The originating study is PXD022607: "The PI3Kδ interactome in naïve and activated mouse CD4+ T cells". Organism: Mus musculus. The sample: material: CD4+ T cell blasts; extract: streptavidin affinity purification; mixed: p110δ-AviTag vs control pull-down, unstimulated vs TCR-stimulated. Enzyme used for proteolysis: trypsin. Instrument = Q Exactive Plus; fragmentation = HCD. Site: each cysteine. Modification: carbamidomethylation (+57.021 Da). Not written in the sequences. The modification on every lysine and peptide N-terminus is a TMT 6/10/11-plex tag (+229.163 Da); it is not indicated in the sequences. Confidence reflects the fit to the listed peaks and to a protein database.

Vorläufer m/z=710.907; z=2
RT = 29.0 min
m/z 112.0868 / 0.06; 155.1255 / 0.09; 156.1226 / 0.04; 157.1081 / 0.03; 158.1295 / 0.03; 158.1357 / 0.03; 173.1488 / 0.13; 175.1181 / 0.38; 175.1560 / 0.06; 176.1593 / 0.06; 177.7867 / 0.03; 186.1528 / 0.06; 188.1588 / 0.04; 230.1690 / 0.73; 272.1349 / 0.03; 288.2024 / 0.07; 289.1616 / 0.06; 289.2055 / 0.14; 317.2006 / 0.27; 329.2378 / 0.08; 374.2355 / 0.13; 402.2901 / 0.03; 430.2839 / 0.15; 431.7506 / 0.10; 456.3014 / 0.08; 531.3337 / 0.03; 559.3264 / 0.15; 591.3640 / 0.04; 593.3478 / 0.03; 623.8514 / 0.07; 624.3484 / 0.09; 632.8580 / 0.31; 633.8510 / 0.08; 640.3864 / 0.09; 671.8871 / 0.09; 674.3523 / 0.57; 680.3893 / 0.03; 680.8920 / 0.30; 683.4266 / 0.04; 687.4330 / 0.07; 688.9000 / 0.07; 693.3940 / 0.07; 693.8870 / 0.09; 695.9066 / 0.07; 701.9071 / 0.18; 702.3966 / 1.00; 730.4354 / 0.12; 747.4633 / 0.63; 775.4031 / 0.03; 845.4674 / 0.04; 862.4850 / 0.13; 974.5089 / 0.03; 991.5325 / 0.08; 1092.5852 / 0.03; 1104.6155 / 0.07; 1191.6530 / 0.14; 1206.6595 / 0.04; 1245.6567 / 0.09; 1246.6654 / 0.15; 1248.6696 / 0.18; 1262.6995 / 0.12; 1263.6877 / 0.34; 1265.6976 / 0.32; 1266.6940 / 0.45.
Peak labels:
- parent-NH3^2, 702.40
- cleaved tag, 230.17
- y4, 747.46
- b4, 674.35
- y1, 175.12
- b1, 317.20
- parent-H2O^2, 701.91
- b2, 430.28
- b3, 559.33
- a1, 289.21
- y4^2, 374.24
- y5, 862.49
- y4-NH3, 730.44
- y5^2, 431.75
- b7^2 isotope, 624.35
- y6, 991.53
- y7, 1104.62
- b7^2, 623.85
- y2, 289.16
- imm R-NH3, 112.09
- y5-NH3, 845.47
- y1-H2O, 157.11
- a2, 402.29
- a3, 531.33
- y2-NH3, 272.13
- y6-NH3, 974.51
- b5, 775.40
Interpretation: SLEDTKNR
Conf.: confident
Molecular formula: C54[13C]8H107N15[15N]2O20
Backbone bonds with an ion: 7 of 7
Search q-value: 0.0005
Protein match: Keratin, type I cytoskeletal 9 (KRT9, P35527)
Location: 397-404
Protein's organism: Homo sapiens
Neutral mass: 1419.799 Da